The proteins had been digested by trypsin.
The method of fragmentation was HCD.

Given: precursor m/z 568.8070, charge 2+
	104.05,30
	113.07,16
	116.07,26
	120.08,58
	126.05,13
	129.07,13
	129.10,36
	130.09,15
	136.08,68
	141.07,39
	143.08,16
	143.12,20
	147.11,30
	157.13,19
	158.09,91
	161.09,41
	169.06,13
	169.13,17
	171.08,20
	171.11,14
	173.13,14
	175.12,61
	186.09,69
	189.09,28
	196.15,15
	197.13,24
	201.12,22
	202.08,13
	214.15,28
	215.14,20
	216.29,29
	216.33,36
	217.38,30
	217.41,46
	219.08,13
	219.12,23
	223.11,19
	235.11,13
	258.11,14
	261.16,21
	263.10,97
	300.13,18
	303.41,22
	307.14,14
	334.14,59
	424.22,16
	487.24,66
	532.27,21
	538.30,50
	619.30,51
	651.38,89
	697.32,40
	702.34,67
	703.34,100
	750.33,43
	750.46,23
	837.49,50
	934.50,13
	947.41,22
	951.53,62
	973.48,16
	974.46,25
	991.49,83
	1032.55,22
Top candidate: NANSVIYVTR (prob. 99%)
Mods: none | Mass error: +0.8 ppm | Bonds covered: 6 of 9 | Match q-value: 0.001 | Specificity: one end was not made by the enzyme
Ions assigned: 175.12 [y1+]; 538.30 [y4+]; 651.38 [y5+]; 750.46 [y6+]; 837.49 [y7+]; 951.53 [y8+]; 186.09 [b2+]; 300.13 [b3+]; 934.50 [y8-NH3+]; 169.06 [b2-NH3+]; 158.09 [a2+]; 136.08 [immonium Y]